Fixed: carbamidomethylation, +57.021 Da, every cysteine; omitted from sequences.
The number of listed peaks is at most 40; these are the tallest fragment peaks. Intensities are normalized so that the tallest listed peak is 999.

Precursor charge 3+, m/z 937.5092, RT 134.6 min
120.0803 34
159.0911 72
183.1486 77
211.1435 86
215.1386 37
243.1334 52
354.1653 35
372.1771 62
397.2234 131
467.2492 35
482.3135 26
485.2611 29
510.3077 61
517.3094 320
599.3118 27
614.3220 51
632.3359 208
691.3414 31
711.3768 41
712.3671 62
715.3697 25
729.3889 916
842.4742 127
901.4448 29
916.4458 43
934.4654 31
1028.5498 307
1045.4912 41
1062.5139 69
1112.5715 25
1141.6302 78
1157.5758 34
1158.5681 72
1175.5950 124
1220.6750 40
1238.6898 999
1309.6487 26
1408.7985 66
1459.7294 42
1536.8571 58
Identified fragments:
mz,ion
517.3094,y(5)
729.3889,y(7)
842.4742,y(8)
1028.5498,y(9)
1141.6302,y(10)
1238.6898,y(11)
1408.7985,y(13)
1536.8571,y(15)
243.1334,b(2)
372.1771,b(3)
485.2611,b(4)
632.3359,b(5)
1062.5139,b(9)
1175.5950,b(10)
1459.7294,b(14)
711.3768,y(7)-H2O
712.3671,y(7)-NH3
1220.6750,y(11)-H2O
354.1653,b(3)-H2O
467.2492,b(4)-H2O
614.3220,b(5)-H2O
715.3697,b(6)-H2O
916.4458,b(8)-H2O
1045.4912,b(9)-NH3
1157.5758,b(10)-H2O
1158.5681,b(10)-NH3
215.1386,a(2)
183.1486,internal-LP-CO
211.1435,internal-LP
397.2234,internal-PLW
510.3077,internal-LPLW
120.0803,imm F
159.0911,imm W
Proposed peptide: ELELFTNSQLVGAGLPLWLPN(+0.98)GATIR, probable, 95%
Formula: C129H204N32O38; Calculated mass: 2809.5014 Da; Precursor mass error: +1.5 ppm; Matched intensity: 96%; Bond coverage: 15 of 25; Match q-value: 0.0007; Source protein: Threonine--tRNA ligase (thrS, P67584); Neutral mass: 2809.506 Da; Residues the ladder does not order: E1-L2, T6-Q9, G12-A13, P20-N21, G22-R26

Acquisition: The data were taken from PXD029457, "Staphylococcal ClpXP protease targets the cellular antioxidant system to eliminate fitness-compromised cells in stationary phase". Sample: Staphylococcus aureus. Digestion of the proteins employed trypsin. Instrument | Orbitrap Fusion Lumos.